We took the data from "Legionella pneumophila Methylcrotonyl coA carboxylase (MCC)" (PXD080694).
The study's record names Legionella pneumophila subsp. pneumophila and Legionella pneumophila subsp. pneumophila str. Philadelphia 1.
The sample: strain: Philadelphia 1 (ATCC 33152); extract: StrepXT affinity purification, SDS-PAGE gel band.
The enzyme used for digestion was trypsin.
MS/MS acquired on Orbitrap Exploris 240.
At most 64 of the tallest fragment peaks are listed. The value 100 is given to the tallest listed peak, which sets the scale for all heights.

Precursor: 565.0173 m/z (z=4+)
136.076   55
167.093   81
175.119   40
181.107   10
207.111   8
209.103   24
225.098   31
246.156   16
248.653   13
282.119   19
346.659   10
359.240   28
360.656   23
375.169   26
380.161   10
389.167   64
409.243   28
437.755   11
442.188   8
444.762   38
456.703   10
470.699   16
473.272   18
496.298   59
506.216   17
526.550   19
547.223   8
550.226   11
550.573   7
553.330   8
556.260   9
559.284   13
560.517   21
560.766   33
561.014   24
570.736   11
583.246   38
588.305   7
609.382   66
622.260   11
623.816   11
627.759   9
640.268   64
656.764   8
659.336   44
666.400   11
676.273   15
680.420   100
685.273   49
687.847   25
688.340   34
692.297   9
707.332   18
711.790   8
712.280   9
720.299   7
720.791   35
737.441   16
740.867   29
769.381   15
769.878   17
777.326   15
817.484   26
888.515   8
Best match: HSGVSD(cam)HYAENDAHALHLAR
Reliability: 0.35
Next best: H(cam)SGVSDHYAENDAHALHLAR [0.15]; HSGVSDH(cam)YAENDAHALHLAR [0.15]; (cam)-HSGVSDHYAENDAHALHLAR [0.05]
These differ only in where the modification sits.
Precursor neutral mass: 2256.040 Da
Identified fragments, taking the likeliest candidate:
136.076   55 [Y immonium]
167.093   81 [?]
175.119   40 [y1]
181.107   10 [internal AH-CO]
207.111   8 [?]
209.103   24 [internal AH]
225.098   31 [b2]
246.156   16 [y2]
248.653   13 [y4++]
282.119   19 [b3]
346.659   10 [?]
359.240   28 [y3]
360.656   23 [?]
375.169   26 [?]
380.161   10 [b7-H2O++]
389.167   64 [b7++]
409.243   28 [y7++]
437.755   11 [?]
442.188   8 [?]
444.762   38 [y8++]
456.703   10 [?]
470.699   16 [b8++]
473.272   18 [?]
496.298   59 [y4]
506.216   17 [b9++]
526.550   19 [b14+++]
547.223   8 [?]
550.226   11 [b15+++]
550.573   7 [?]
553.330   8 [?]
556.260   9 [?]
559.284   13 [?]
560.517   21 [p-H2O++++]
560.766   33 [p-NH3++++]
561.014   24 [p-NH3++++ M+1]
570.736   11 [b10++]
583.246   38 [?]
588.305   7 [?]
609.382   66 [y5]
622.260   11 [b6-H2O]
623.816   11 [y11++]
627.759   9 [b11++]
640.268   64 [b6]
656.764   8 [?]
659.336   44 [y12++]
666.400   11 [?]
676.273   15 [b12-H2O++]
680.420   100 [y6]
685.273   49 [b12++]
687.847   25 [?]
688.340   34 [?]
692.297   9 [?]
707.332   18 [y19+++]
711.790   8 [b13-H2O++]
712.280   9 [b13-NH3++]
720.299   7 [?]
720.791   35 [b13++]
737.441   16 [?]
740.867   29 [y13++]
769.381   15 [?]
769.878   17 [?]
777.326   15 [b7]
817.484   26 [y7]
888.515   8 [y8]